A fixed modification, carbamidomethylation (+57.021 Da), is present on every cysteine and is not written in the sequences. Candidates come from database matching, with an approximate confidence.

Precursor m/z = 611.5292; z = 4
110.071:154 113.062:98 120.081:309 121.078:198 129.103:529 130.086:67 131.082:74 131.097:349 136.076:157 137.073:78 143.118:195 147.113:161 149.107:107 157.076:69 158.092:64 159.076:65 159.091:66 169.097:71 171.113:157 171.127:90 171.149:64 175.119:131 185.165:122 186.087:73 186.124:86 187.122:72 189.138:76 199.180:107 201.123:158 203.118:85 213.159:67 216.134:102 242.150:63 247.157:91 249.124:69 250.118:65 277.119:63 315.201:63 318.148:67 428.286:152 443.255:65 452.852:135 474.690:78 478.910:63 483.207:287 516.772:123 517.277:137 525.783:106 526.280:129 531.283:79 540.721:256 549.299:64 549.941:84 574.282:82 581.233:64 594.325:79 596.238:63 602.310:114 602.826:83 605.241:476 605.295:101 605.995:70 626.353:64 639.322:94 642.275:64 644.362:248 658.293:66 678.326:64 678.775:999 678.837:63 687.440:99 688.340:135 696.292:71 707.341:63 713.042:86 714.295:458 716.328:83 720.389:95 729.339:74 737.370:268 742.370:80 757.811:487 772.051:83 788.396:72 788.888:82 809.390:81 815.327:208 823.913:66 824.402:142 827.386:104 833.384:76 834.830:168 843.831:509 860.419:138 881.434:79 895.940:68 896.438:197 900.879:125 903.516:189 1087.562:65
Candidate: SKVISELGDSAFEDQCGRCER, 99%
Elemental formula: C98H159N31O38S2 | Precursor mass error: -1.1 ppm | Protein: Beta carbonic anhydrase 1, chloroplastic (BCA1, P27140) | Residues: 262-282 | Observed mass: 2442.088 Da | Order not fixed by the main ion series: S1-K2, S5-E6, Q15-E20
Annotated peaks: 175.119 = y1+, 483.207 = y7++, 540.721 = y8++, 605.241 = y9++, 678.775 = y10++, 452.852 = y10+++, 714.295 = y11++, 757.811 = y12++, 815.327 = y13++, 843.831 = y14++, 216.134 = b2+, 315.201 = b3+, 428.286 = b4+, 644.362 = b6+, 1087.562 = b11+, 158.092 = y1-NH3+, 474.690 = y7-NH3++, 596.238 = y9-H2O++, 834.830 = y14-H2O++, 626.353 = b6-H2O+, 443.255 = int ISEL, 120.081 = Imm-F

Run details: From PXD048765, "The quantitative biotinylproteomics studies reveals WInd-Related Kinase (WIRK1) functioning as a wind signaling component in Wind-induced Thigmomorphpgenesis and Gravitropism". Source organism: Arabidopsis thaliana. Sample conditions: material: aerial parts; treatment: wind 4 m/s for 5 min; genotype: MKK1-TurboID transgenic. For these measurements the instrument was Orbitrap Fusion Lumos.